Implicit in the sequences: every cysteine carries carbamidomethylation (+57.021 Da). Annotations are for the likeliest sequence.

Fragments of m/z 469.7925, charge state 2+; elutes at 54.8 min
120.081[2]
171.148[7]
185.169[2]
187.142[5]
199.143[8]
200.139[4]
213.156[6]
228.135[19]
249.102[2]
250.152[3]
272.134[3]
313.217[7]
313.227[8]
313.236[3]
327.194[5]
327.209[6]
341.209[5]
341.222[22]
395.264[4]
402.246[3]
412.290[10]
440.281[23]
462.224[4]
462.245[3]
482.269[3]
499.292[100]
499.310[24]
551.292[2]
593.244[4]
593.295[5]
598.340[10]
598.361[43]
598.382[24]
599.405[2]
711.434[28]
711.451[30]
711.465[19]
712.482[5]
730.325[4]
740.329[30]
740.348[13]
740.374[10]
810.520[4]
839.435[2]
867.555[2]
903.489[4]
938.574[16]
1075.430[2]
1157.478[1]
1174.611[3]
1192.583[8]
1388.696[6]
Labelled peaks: y3 +INR at 402.246; y4 +P at 499.292; y4 2+ at 250.152; y5 +V at 598.361; y6 +I at 711.451; y7 +V at 810.520; y8 +G at 867.555; b3 +AGV at 228.135; b4 +I at 341.222; b5 +V at 440.281; y2-NH3 at 272.134; y4-NH3 at 482.269; a3 at 200.139; a5 at 412.290; prec at 938.574
Top hit: AGVIVPINR [99%]
Modified residues: none
Calculated monoisotopic mass: 937.5709 Da
Bond coverage: 6 of 8
Taxon: Fasciola hepatica
Neutral mass: 937.570 Da
Residues the ladder does not order: I7-R9

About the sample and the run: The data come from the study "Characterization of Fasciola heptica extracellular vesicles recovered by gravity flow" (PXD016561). The sample comes from Fasciola hepatica. The sample: material: extracellular vesicles from excretory-secretory products; time: adult stage, 5 h culture; extract: gravity flow dialysis isolation. Digested with trypsin.